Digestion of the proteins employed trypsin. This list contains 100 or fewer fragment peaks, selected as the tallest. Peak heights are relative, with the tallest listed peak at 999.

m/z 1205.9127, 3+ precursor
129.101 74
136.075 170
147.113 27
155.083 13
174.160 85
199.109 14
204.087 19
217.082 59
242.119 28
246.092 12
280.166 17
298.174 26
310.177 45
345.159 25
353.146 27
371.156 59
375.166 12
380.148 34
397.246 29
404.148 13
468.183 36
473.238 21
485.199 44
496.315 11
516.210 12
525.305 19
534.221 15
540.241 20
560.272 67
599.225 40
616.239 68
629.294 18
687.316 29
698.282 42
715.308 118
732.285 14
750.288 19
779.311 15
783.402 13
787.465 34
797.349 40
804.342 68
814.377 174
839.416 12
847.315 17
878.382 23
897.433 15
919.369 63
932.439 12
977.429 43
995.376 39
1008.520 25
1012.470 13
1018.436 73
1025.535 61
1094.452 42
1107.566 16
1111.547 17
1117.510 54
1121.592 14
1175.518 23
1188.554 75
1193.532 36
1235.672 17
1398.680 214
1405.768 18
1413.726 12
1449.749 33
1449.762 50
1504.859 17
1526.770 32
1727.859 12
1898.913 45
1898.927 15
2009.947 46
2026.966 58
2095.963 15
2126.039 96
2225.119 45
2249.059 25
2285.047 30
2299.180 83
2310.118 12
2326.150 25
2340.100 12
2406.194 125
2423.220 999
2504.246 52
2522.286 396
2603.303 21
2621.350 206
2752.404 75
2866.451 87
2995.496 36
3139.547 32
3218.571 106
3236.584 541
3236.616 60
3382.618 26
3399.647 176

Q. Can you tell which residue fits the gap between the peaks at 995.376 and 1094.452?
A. The two peaks differ by 99.076; this matches valine (V), residue mass 99.068.

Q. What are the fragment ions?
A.
2423.220 y22
3236.584 y30
2522.286 y23
1398.680 y12
2621.350 y24
3399.647 y31
136.075 Y immonium
2406.194 y22-NH3
3218.571 y30-H2O
2126.039 y19
2866.451 y26
1188.554 y10
2752.404 y25
129.101 y1-H2O
1018.436 y8
804.342 y6
616.239 int PGSENM
560.272 y4
919.369 y7
217.082 b2
371.156 int PGSE
2026.966 y18
1117.510 y9
2504.246 y23-H2O
2009.947 y18-NH3
310.177 y2
2225.119 y20
1898.913 y17
485.199 int PGSEN
1094.452 b10
995.376 b9
1193.532 b11
2995.496 y27
380.148 b3
3139.547 y29
1526.770 y13
397.246 int VVPT
147.113 y1
3382.618 y31-NH3
345.159 int NMV
2326.150 y21
1175.518 b11-H2O
473.238 y3
2603.303 y24-H2O
750.288 b7
525.305 int PTVVQ
847.315 b8-NH3
534.221 b5
732.285 b7-H2O
199.109 int PT
155.083 int PG
1727.859 y15
246.092 int NM
516.210 b5-H2O

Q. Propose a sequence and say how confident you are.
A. TDYPGSENMVVPTVVQGNSNKPIAVVDEDSYYK
Match probability: 0.99
Other possibilities: none in contention

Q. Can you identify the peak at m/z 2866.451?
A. m/z 2866.451 = y26; the last 26 residues (NMVVPTVVQGNSNKPIAVVDEDSYYK), charge 1+.